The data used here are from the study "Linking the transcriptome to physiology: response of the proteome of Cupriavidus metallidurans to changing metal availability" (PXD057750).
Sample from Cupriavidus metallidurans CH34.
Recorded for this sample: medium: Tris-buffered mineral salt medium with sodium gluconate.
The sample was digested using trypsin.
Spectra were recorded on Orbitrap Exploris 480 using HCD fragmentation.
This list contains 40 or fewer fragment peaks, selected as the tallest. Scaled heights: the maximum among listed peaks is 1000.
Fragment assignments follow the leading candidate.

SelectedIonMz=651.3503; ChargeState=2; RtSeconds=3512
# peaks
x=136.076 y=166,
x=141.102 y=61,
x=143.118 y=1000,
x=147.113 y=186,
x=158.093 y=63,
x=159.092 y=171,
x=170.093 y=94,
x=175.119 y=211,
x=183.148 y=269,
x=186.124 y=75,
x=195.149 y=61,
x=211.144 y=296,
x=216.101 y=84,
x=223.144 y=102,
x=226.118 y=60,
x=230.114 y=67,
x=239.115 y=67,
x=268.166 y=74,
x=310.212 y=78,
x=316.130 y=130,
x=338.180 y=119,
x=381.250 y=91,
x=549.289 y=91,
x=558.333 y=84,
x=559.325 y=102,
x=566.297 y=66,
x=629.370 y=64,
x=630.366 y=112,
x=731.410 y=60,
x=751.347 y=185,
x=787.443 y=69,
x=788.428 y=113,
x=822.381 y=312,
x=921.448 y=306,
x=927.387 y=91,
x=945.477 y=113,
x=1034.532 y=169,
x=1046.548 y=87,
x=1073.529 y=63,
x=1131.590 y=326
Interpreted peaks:
y1 +K	147.113
y5	549.289
y7 +SD	751.347
y8 +A	822.381
y9 +V	921.448
y10 +L	1034.532
y11 +P	1131.590
y11²⁺	566.297
b2 +(cam)-IP	268.166
b3 +L	381.250
a1	143.118
int PL-CO	183.148
int PL	211.144
int PLV	310.212
Sequence: (cam)-IPLVASDTDSVK (good, 85%) or anything else (speculative, 15%)
Modified residues: carbamidomethylation on the N-terminus
Chemical formula: C56H96N14O21
Intensity explained: 58%
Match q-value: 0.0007
Protein match: ABC transporter, periplasmic substrate-binding protein (Rmet_1211, Q1LP29)
Location: 241-252
Species: Cupriavidus metallidurans
Neutral mass: 1300.686 Da
Stretches of unproven order: S6-D7, T8-V11